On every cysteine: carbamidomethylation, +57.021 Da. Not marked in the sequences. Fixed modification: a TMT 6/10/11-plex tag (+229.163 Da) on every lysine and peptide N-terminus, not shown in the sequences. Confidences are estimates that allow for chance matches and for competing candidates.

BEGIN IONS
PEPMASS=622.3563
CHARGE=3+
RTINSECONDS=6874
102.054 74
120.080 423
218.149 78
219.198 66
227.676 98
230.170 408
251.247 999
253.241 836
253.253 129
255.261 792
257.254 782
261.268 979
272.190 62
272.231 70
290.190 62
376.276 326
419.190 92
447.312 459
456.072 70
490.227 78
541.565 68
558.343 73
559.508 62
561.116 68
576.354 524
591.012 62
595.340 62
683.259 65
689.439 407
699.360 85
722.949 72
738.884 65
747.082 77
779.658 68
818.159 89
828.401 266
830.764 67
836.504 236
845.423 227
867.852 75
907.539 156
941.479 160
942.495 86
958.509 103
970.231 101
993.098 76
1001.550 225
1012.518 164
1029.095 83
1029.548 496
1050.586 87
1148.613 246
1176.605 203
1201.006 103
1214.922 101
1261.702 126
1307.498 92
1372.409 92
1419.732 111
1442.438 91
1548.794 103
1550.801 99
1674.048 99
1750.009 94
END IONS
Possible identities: {"SRNEEIAFLEAK": "99%"}
Mods: only the fixed ones
Theoretical neutral mass: 1864.0460 Da
Backbone bonds with an ion: 7 of 11
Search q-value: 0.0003
Protein: Afadin (MGAL_10B075849, A0A8B6HJJ4)
Protein positions: 773-784
Protein's organism: Mytilus galloprovincialis
Measured neutral mass: 1864.047 Da
Order not shown by the fragments: S1-E5
Fragment annotation: imm(E) at 102.054; imm(F) at 120.080; cleaved tag at 230.170; y1 at 376.276; y2 at 447.312; y3-H2O at 558.343; y3 at 576.354; y4 at 689.439; b4-NH3 at 699.360; b5-NH3 at 828.401; y5 at 836.504; b5 at 845.423; y6 at 907.539; b6-NH3 at 941.479; b6 at 958.509; a7 at 1001.550; b7-NH3 at 1012.518; b7 at 1029.548; a8 at 1148.613; b8 at 1176.605; y9-NH3 at 1261.702

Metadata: Biological source: Mytilus galloprovincialis. Recorded for this sample: run type: fraction series; material: gills; mixed conditions: control, solvent control (acetone) and TDCPP 10 µg/L at 7 and 28 days; extract: high pH reversed-phase peptide fraction; fraction: fraction 4. Digested with trypsin. Which instrument? LTQ Orbitrap Elite.